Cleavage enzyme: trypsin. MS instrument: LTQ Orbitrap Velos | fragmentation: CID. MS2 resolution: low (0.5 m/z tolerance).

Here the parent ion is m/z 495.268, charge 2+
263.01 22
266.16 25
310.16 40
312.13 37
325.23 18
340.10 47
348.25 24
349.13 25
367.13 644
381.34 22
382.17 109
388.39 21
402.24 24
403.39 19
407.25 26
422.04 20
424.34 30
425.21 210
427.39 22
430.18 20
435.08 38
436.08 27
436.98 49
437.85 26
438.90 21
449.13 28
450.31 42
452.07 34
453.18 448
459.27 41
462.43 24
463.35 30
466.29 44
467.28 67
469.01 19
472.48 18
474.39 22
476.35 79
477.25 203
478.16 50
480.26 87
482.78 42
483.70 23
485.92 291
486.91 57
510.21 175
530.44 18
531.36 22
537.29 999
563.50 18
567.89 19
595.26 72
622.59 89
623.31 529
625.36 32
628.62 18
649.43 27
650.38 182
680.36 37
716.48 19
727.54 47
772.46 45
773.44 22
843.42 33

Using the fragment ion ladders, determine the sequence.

The precursor m/z of 495.268 at charge 2+ translates to a neutral mass of 988.521 Da.

Stepping through the y ions from the C-terminus, beginning from water plus a proton (19.018):
y2 310.16: +291.14 = possibly K/Q + Y (order not shown)
y3 367.13: +56.97 = G
y4 480.26: +113.13 = L/I
y5 537.29: +57.03 = G
y6 650.38: +113.09 = L/I
Gap from the last y ion to MH+: 339.15 = a stretch that the mass alone does not identify

From the N-terminus, the b series, with one proton (1.007) as its origin:
b? 340.10: +339.09 = a stretch that the mass alone does not identify
b? 453.18: +113.08 = L/I
b? 510.21: +57.03 = G
b? 623.31: +113.10 = L/I
b? 680.36: +57.05 = G
b? 843.42: +163.06 = Y
Mass difference, last b ion to MH+ minus H2O: 128.10 = K/Q

Result: {339.09}LGLGY(K/Q), incomplete where a mass is shown. Leu and Ile weigh the same, so both are written L.

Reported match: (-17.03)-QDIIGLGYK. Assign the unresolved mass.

- (-17.03)-QDI: calculated 339.143, observed 339.09
The peptide's calculated mass is 988.523 Da.

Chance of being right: 99%
Identified fragments: 310.16 -> y2, 312.13 -> a3, 340.10 -> b3, 349.13 -> y3-H2O, 367.13 -> y3, 382.17 -> y7(2+), 425.21 -> a4, 453.18 -> b4, 480.26 -> y4, 510.21 -> b5, 537.29 -> y5, 623.31 -> b6, 650.38 -> y6, 680.36 -> b7, 843.42 -> b8